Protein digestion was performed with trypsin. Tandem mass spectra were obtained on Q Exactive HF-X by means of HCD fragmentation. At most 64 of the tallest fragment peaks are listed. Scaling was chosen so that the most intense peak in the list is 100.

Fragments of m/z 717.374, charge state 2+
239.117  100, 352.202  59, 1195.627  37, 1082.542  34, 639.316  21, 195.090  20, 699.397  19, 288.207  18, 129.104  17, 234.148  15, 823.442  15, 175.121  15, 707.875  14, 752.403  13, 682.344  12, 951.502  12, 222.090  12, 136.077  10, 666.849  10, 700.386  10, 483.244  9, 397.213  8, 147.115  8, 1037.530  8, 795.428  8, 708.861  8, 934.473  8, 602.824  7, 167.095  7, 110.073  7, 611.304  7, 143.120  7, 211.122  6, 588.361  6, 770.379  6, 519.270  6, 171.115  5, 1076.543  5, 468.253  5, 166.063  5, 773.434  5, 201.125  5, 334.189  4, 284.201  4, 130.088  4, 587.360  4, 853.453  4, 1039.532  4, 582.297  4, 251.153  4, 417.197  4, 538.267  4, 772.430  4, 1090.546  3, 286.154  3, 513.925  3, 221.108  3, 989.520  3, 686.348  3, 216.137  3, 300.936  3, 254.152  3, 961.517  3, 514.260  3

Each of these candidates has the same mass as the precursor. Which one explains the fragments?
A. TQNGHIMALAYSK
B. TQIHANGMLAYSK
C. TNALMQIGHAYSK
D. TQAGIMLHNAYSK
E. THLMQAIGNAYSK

Answer: E
b and y ions with a match: 7 for A, 7 for B, 7 for C, 9 for D and 20 for E.

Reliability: confident, 99%
Annotated peaks: [(239.117, "b(2)"), (352.202, "b(3)"), (1195.627, "y(11)"), (1082.542, "y(10)"), (639.316, "y(6)"), (129.104, "y(1)-H2O"), (234.148, "y(2)"), (823.442, "y(8)"), (752.403, "y(7)"), (682.344, "b(6)"), (951.502, "y(9)"), (136.077, "Imm-Y"), (666.849, "y(12)++"), (483.244, "b(4)"), (397.213, "y(3)"), (147.115, "y(1)"), (1037.530, "b(10)"), (795.428, "b(7)"), (708.861, "p-NH3++"), (934.473, "y(9)-NH3"), (110.073, "Imm-H"), (611.304, "b(5)"), (143.120, "internal-IG-CO"), (211.122, "a(2)"), (519.270, "b(10)++"), (171.115, "internal-IG"), (468.253, "y(4)"), (334.189, "b(3)-H2O"), (130.088, "y(1)-NH3"), (582.297, "y(5)"), (251.153, "internal-HL"), (221.108, "b(2)-H2O"), (216.137, "y(2)-H2O")]